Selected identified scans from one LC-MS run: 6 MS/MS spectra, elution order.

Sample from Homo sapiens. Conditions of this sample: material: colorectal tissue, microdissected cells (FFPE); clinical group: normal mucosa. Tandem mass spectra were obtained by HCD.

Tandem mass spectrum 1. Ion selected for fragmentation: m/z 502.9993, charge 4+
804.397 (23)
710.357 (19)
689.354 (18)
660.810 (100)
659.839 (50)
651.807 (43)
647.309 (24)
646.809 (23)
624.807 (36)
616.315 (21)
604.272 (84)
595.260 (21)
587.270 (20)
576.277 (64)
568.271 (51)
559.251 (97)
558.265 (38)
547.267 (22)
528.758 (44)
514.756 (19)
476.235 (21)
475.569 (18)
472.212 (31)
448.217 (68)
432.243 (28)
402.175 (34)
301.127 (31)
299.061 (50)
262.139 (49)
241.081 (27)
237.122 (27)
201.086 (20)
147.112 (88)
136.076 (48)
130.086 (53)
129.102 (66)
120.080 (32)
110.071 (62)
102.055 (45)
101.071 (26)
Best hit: TYHTSTSSREGLIQWDK
Posterior probability: 99%
Competing matches: none
Peak assignments: 101.071: immonium Q, 102.055: immonium E, 110.071: immonium H, 129.102: y_1-H2O+, 130.086: y_1-NH3+, 136.076: immonium Y, 147.112: y_1+, 237.122: a_2+, 262.139: y_2+, 301.127: YH internal, 402.175: b_3+, 448.217: y_3+, 558.265: y_4-H2O+, 559.251: y_4-NH3+, 576.277: y_4+, 595.260: b_11-H2O++, 604.272: b_11++, 616.315: y_10++, 651.807: b_12-H2O++, 659.839: y_11++, 660.810: b_12++, 689.354: y_5+, 710.357: y_12++, 804.397: y_14++

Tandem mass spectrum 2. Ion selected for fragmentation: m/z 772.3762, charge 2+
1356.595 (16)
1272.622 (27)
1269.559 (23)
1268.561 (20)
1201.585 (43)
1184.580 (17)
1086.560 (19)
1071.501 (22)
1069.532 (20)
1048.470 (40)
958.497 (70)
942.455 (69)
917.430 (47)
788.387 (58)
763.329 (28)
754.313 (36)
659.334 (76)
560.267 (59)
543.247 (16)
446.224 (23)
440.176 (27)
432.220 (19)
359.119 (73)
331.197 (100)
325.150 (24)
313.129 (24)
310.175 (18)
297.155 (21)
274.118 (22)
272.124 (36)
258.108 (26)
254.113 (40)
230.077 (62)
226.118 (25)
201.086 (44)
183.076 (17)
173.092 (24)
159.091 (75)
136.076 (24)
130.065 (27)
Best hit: EAAADQWLVNDPSK
Posterior probability: 99%
Competing matches: none
Peak assignments: 159.091: immonium W, 173.092: a_2+, 183.076: b_2-H2O+, 201.086: b_2+, 230.077: ND internal, 254.113: b_3-H2O+, 258.108: AAD internal, 272.124: b_3+, 325.150: b_4-H2O+, 331.197: y_3+, 440.176: b_5-H2O+, 446.224: y_4+, 560.267: y_5+, 659.334: y_6+, 754.313: b_7-H2O+, 958.497: y_8+, 1069.532: y_9-NH3+, 1086.560: y_9+, 1201.585: y_10+, 1272.622: y_11+

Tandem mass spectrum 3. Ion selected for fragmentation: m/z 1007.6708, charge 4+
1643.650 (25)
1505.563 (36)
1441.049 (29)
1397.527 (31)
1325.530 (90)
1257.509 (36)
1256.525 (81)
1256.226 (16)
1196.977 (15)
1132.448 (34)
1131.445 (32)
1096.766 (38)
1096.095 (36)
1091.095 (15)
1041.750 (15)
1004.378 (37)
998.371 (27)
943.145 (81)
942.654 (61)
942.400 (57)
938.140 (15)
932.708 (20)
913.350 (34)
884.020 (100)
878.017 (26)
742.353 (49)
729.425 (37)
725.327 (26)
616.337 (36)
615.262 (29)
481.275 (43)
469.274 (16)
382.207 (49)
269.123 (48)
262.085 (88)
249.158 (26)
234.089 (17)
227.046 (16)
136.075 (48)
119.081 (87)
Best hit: TC(+57.02)PGNLVYLESGSPC(+57.02)MDTC(+57.02)SHLEVSSLC(+57.02)EEHRMDG
Posterior probability: 90%
Competing matches: none
Peak assignments: 136.075: immonium Y, 234.089: a_2+, 262.085: b_2+, 269.123: PGN internal, 382.207: PGNL internal, 481.275: PGNLV internal, 615.262: y_5+, 725.327: b_7-NH3+, 742.353: b_7+, 884.020: y_22+++, 942.400: y_33++++, 942.654: y_33++++ iso1, 1041.750: y_27+++, 1096.095: y_28+++, 1131.445: y_19++, 1196.977: y_20++, 1256.226: y_33+++, 1325.530: y_22++, 1397.527: y_24++, 1441.049: y_25++, 1505.563: y_26++, 1643.650: y_28++

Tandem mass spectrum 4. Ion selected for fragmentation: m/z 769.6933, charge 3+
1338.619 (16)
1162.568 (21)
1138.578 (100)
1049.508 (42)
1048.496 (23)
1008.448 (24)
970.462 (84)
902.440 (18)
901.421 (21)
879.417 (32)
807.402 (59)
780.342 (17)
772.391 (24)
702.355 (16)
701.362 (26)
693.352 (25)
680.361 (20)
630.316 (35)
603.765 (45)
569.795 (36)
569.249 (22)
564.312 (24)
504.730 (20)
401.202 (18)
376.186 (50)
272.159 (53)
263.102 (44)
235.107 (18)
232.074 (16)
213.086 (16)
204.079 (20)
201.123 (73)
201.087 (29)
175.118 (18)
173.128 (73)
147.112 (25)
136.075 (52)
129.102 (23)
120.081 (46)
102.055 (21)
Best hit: C(+57.02)AGSRTFVEESIYNEFLER
Posterior probability: 99%
Competing matches: none
Peak assignments: 102.055: immonium E, 120.081: immonium F, 136.075: immonium Y, 175.118: y_1+, 204.079: a_2+, 232.074: b_2+, 376.186: FVE internal, 504.730: b_9++, 564.312: y_4+, 569.249: b_10++, 603.765: b_11-H2O++, 693.352: y_5+, 780.342: b_7+, 807.402: y_6+, 879.417: b_8+, 970.462: y_7+, 1008.448: b_9+
Likely also present: SLAEPDFVVTDFAK/2 at m/z 769.89, with 147.112: y_1+, 201.123: b_2+, 272.159: b_3+, 401.202: b_4+, 680.361: y_6+, 1138.578: y_10+

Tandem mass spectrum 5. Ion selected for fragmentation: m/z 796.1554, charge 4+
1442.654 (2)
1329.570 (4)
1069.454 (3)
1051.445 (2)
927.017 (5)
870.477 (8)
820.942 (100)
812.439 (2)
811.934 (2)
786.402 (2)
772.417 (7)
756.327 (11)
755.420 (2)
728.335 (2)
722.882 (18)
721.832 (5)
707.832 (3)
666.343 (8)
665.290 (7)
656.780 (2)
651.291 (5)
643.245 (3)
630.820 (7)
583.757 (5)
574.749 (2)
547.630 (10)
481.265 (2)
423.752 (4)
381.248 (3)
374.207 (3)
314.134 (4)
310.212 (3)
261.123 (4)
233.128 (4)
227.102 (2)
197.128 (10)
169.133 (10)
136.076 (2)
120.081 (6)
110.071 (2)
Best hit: FNDEHIPESPYLVPVIAPSDDARRLTVM
Posterior probability: 90%
Competing matches: none
Peak assignments: 110.071: immonium H, 120.081: immonium F, 136.076: immonium Y, 169.133: VP-CO internal, 197.128: VP internal, 227.102: PE internal, 233.128: PY-CO internal, 261.123: PY internal, 310.212: LVP internal, 314.134: PES internal, 374.207: PYL internal, 381.248: PVIA internal, 423.752: y_7++, 481.265: y_8++, 547.630: y_15+++, 574.749: b_10-H2O++, 583.757: b_10++, 630.820: y_11++, 643.245: b_5+, 656.780: b_11-NH3++, 665.290: b_11++, 666.343: y_12++, 721.832: b_12++, 722.882: y_13++, 728.335: a_6+, 756.327: b_6+, 772.417: y_14++, 811.934: y_15-H2O++, 812.439: y_15-H2O++ iso1, 820.942: y_15++, 870.477: y_16++, 927.017: y_17++, 1051.445: b_9-H2O+, 1069.454: b_9+, 1329.570: b_11+, 1442.654: b_12+

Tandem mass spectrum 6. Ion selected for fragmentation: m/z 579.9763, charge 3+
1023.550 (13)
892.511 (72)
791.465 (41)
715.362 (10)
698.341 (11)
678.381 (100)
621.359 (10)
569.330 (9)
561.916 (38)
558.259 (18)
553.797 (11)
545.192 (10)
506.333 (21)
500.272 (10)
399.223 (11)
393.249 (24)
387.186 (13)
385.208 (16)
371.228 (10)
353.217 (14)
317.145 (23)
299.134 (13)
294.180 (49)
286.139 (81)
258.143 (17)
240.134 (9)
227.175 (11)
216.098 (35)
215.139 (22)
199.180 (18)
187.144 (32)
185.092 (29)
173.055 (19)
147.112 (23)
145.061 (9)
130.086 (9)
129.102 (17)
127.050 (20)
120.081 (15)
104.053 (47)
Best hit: GDIITNTMTLGDIVFK
Posterior probability: 99%
Competing matches: none
Peak assignments: 104.053: immonium M, 120.081: immonium F, 129.102: y_1-H2O+, 130.086: y_1-NH3+, 145.061: a_2+, 147.112: y_1+, 173.055: b_2+, 187.144: IT-CO internal, 199.180: II-CO internal, 215.139: IT internal, 216.098: TN internal, 227.175: II internal, 258.143: a_3+, 286.139: b_3+, 294.180: y_2+, 299.134: TNT-H2O internal, 317.145: TNT internal, 371.228: a_4+, 385.208: GDIV internal, 387.186: TLGD internal, 393.249: y_3+, 399.223: b_4+, 500.272: b_5+, 506.333: y_4+, 553.797: y_10-H2O++, 621.359: y_5+, 678.381: y_6+, 698.341: b_7-NH3+, 715.362: b_7+, 791.465: y_7+, 892.511: y_8+, 1023.550: y_9+